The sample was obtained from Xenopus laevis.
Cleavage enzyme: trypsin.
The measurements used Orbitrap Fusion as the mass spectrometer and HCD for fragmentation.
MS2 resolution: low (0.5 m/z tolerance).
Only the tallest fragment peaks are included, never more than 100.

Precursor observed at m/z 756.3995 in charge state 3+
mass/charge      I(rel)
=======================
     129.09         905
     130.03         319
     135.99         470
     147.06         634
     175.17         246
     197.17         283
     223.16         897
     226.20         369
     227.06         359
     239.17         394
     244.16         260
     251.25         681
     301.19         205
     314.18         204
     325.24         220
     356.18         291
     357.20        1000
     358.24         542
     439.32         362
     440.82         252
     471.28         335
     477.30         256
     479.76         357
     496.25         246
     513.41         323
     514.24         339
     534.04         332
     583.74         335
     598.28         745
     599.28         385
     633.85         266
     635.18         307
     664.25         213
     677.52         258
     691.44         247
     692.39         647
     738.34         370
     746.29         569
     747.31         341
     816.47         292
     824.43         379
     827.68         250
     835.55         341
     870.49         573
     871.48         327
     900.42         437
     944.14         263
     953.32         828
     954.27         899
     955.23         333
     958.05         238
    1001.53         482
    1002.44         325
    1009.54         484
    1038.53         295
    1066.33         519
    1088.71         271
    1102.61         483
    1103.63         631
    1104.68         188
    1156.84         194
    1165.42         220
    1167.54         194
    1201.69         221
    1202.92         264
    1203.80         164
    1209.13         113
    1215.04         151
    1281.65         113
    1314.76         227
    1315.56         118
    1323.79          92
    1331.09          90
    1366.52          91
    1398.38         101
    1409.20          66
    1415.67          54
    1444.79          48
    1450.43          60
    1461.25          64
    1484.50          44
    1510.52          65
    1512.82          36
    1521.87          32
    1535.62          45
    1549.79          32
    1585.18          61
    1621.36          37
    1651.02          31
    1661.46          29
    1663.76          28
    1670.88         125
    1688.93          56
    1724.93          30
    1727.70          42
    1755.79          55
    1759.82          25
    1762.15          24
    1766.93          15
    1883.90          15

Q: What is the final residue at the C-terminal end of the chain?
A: K, that is, lysine.

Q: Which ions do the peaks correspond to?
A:
* 357.20 = y3
* 129.09 = y1-H2O
* 223.16 = a2
* 953.32 = b8
* 598.28 = b5 or y5
* 251.25 = b2
* 147.06 = y1
* 870.49 = y8
* 1066.33 = b9
* 1102.61 = y10
* 1001.53 = y9
* 900.42 = y16^2+
* 824.43 = b7
* 835.55 = y15^2+ or b15^2+
* 583.74 = b10^2+
* 534.04 = b9^2+
* 871.48 = y8 isotope
* 1002.44 = y9 isotope
* 1038.53 = a9
* 633.85 = b11^2+
* 477.30 = b8^2+
* 1314.76 = y12
* 1201.69 = y11
* 1165.42 = b10
* 1484.50 = b13

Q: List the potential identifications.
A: HIMSEPEEIVTMSGQKLPLK, fairly high, 95%